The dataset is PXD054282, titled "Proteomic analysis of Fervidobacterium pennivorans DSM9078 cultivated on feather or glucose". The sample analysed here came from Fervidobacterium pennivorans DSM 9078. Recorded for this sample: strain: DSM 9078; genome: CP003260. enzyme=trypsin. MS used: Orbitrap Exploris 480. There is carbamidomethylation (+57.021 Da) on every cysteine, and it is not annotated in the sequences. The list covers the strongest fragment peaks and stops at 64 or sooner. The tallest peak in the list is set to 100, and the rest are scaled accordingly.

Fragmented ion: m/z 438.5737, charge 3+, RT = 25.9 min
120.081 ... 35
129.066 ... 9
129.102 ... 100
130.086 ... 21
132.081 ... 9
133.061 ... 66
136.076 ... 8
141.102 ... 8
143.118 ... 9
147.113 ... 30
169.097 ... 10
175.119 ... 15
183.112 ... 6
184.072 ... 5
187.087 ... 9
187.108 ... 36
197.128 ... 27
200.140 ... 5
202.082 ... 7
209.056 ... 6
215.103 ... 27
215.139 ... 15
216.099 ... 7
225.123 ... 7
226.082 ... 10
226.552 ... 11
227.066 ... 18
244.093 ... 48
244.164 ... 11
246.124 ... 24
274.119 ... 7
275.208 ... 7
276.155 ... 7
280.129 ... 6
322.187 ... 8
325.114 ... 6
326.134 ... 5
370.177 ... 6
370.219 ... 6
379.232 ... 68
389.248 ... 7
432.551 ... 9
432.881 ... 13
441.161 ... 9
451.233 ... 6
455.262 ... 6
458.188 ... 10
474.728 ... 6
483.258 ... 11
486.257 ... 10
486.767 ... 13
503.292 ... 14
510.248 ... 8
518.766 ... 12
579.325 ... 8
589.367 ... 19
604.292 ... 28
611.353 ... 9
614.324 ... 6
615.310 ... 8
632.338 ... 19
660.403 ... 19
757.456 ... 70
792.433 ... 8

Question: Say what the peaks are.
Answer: 147.113 [y1+]; 275.208 [y2+]; 589.367 [y5+]; 660.403 [y6+]; 757.456 [y7+]; 379.232 [y7++]; 244.093 [b2+]; 458.188 [b4+]; 129.102 [y1-H2O+]; 130.086 [y1-NH3+]; 226.082 [b2-H2O+]; 227.066 [b2-NH3+]; 326.134 [b3-NH3+]; 441.161 [b4-NH3+]; 216.099 [a2+]; 483.258 [internal PASNL]; 611.353 [internal PASNLK]

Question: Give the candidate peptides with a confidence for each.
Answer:
1. DQVDVPASNLKK - very high